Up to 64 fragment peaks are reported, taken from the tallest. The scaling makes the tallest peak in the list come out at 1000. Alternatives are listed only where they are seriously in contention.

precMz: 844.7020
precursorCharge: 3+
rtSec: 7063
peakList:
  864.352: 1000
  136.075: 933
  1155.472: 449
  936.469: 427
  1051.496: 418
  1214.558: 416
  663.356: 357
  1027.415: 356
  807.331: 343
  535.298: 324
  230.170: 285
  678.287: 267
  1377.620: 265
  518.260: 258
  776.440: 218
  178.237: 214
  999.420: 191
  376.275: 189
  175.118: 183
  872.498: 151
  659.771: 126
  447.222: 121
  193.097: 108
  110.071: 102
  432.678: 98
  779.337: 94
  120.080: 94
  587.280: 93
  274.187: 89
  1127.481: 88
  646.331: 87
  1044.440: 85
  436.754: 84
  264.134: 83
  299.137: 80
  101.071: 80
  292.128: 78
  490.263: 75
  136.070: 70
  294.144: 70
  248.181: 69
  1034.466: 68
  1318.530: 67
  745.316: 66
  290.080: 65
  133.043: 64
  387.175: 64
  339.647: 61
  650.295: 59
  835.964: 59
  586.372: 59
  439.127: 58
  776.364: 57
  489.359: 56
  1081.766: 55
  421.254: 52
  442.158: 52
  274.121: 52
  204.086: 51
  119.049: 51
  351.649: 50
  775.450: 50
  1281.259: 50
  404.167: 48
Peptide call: [TMT6plex]-GC[Carbamidomethyl]AC[Carbamidomethyl]EGYQYYDC[Carbamidomethyl]LQGGFVR - firm, 99%
Molecular formula: C106[13C]4H159N28[15N]O34S3
Mass error: -1.2 ppm
Explained intensity: 78%
From protein: Fibulin 2 (FBLN2, A0ABI7XDU6)
Location: 62-80
Protein's organism: Felis catus
Measured neutral mass: 2531.084 Da
Residues the ladder does not order: G1-C2
Assignments: 101.071 [Imm-Q], 120.080 [Imm-F], 133.043 [Imm-C(cam)], 136.075 [Imm-Y], 175.118 [y1], 230.170 [intact tag], 264.134 [int(YQ-CO)], 274.121 [int(C[Carbamidomethyl]L)], 274.187 [y2], 290.080 [int(C[Carbamidomethyl]E)], 292.128 [int(YQ)], 421.254 [y3], 439.127 [int(YDC[Carbamidomethyl])], 442.158 [int(YYD)], 447.222 [b2], 490.263 [a3], 518.260 [b3], 535.298 [y5], 646.331 [y6-NH3], 650.295 [a4], 663.356 [y6], 678.287 [b4], 776.440 [y7], 779.337 [a5], 807.331 [b5], 864.352 [b6], 936.469 [y8], 999.420 [a7], 1027.415 [b7], 1034.466 [y9-NH3], 1051.496 [y9], 1127.481 [a8], 1155.472 [b8], 1214.558 [y10], 1318.530 [b9], 1377.620 [y11]

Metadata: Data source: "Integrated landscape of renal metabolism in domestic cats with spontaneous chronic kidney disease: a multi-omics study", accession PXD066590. Sample: Felis catus. The study profiles metabolic reprogramming in the kidneys of domestic cats with spontaneous chronic kidney disease, comparing healthy controls, early-stage (IRIS 1/2) and late-stage (IRIS 3/4) CKD. Renal cortex and medulla proteomes were measured with TMT 6-plex multiplexing, with pooled reference channels in every set, alongside serum metabolomics and tissue RNA-seq. Sample details: material: kidney cortex. Enzyme used for proteolysis: trypsin. The instrument used was Orbitrap Fusion Lumos.